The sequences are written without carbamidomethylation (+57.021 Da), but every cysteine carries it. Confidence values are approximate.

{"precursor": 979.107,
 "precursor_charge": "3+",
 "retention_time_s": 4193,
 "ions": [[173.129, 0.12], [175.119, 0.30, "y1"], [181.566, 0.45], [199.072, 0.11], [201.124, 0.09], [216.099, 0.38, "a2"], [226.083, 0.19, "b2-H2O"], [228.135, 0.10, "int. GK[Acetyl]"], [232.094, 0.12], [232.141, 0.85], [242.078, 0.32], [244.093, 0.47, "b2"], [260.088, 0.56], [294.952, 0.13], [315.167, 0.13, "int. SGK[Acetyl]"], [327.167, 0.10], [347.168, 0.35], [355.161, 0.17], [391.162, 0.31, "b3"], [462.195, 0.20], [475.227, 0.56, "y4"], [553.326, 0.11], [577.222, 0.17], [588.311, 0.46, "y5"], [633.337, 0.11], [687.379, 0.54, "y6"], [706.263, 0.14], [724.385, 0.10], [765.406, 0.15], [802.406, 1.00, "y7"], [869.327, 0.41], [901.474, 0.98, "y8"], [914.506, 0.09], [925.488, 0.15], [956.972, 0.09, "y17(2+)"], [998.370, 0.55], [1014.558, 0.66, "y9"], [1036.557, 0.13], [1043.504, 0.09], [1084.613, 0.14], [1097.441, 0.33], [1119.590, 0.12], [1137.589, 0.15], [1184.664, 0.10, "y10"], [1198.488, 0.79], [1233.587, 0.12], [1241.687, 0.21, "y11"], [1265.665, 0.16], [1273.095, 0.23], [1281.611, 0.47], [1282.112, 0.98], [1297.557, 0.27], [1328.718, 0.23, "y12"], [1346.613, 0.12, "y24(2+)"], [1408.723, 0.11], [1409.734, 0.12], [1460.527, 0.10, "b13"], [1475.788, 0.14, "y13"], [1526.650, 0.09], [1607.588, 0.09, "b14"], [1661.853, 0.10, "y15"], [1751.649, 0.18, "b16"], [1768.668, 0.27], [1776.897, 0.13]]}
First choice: NEFSEEDGDHNGEFSGK[Acetyl]LVDVLGQDR (99%)
PTMs: acetylation on K17
Chemical formula: C123H183N35O49
Share of listed intensity explained: 42%
From protein: eIF-2-alpha kinase activator GCN1 (GCN1, P33892)
Residues: 1801-1826
Species: Saccharomyces cerevisiae
Precursor neutral mass: 2934.299 Da
Residues whose order the peaks leave open: N1-E2, S4-D9, H10-N11, G12-E13, G23-D25

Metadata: Sample organism: Saccharomyces cerevisiae. The proteins were cleaved with trypsin. Instrument and fragmentation method: Orbitrap Eclipse, HCD.